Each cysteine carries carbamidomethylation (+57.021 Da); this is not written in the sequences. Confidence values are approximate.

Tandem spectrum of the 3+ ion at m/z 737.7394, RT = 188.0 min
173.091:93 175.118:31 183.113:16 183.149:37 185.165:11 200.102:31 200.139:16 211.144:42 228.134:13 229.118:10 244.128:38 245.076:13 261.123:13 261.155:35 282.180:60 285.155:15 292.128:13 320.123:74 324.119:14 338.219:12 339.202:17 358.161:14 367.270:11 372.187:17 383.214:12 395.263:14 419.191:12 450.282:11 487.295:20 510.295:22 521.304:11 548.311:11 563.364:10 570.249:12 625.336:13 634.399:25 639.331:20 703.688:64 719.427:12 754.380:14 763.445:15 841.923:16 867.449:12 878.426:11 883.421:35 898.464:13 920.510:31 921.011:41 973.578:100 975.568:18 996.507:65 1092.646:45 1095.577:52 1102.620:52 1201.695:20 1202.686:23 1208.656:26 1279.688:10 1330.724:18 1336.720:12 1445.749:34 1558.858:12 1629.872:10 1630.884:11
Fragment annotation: y1 175.118, y3 450.282, y4 563.364, y5 634.399, y6 763.445, y8 973.578, y8 2+ 487.295, y9 1102.620, y10 1201.695, y11 1330.724, y12 1445.749, y13 1558.858, y14 1629.872, y16 2+ 920.510, b2 173.091, b3 244.128, b4 372.187, internal PLA 282.180, internal QPL 339.202, internal LDE 358.161, internal PLAL 395.263, internal PLALDE 639.331, y16 2+ isotope 921.011, y14 isotope 1630.884
Interpretation: TAAQPLALDEVEPLEAIFKR
Estimated probability: 99%
Calculated mass: 2210.1947 Da | Explained intensity: 44% | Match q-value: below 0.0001 | Organism: Pseudomonas aeruginosa
Likely also present: DGFVLSDGSGALVLEELEHAR, charge 3, m/z 738.70; its peaks: b3 320.123, y3 383.214, b4 419.191, y5 625.336, y6 754.380, y7 883.421, y8 996.507, y9 1095.577, y10 1208.656, y11 1279.688, y12 1336.720

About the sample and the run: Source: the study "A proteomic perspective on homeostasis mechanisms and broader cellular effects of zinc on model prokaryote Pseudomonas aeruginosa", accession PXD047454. The sample originates from Pseudomonas aeruginosa PAO1. The peptides result from digestion with trypsin. These spectra were measured on Q Exactive.